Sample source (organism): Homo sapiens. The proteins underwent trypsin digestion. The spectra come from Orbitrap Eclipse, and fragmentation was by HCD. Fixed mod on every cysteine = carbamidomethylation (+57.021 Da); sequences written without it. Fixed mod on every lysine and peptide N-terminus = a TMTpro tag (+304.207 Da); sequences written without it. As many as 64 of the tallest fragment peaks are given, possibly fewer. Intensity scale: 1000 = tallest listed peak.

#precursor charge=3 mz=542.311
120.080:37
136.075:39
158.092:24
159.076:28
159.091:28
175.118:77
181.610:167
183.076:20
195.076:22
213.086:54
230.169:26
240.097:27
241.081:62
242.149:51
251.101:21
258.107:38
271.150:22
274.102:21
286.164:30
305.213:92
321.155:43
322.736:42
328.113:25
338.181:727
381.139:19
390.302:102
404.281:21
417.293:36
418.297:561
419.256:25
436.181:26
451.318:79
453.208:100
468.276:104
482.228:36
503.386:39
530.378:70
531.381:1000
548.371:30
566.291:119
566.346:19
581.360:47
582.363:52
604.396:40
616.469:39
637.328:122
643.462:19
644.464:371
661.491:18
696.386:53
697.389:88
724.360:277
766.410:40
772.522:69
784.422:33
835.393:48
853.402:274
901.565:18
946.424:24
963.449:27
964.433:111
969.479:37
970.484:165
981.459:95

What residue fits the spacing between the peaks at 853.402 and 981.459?
A difference of 128.057 is observed; it matches glutamine (Q), residue mass 128.059.

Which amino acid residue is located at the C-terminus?
Arginine (R)

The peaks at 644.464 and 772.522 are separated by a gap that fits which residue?
Difference 128.058, in line with glutamine (Q) (residue mass 128.059).

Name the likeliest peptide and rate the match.
IIIQESALDYR - 99%

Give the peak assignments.
y1 = 175.118 | y2 = 338.181 | y3 = 453.208 | y4 = 566.291 | y5 = 637.328 | y6 = 724.360 | y7 = 853.402 | y8 = 981.459 | b1 = 418.297 | b2 = 531.381 | b3 = 644.464 | b4 = 772.522 | b5 = 901.565 | y1-NH3 = 158.092 | y2-NH3 = 321.155 | y3-NH3 = 436.181 | y7-H2O = 835.393 | y8-H2O = 963.449 | y8-NH3 = 964.433 | y8-H2O++ = 482.228 | a1 = 390.302 | a2 = 503.386 | a3 = 616.469 | int. SA = 159.076 | int. QE-H2O = 240.097 | int. IQ = 242.149 | int. QE = 258.107 | immonium Y = 136.075 | tag ion = 305.213

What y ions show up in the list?
y1, y2, y3, y4, y5, y6, y7 and y8.

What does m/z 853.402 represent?
Peak at m/z 853.402, assigned y7: the last 7 residues (ESALDYR), charge 1+.

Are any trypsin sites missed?
No, none.

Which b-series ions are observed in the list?
b1, b2, b3, b4 and b5.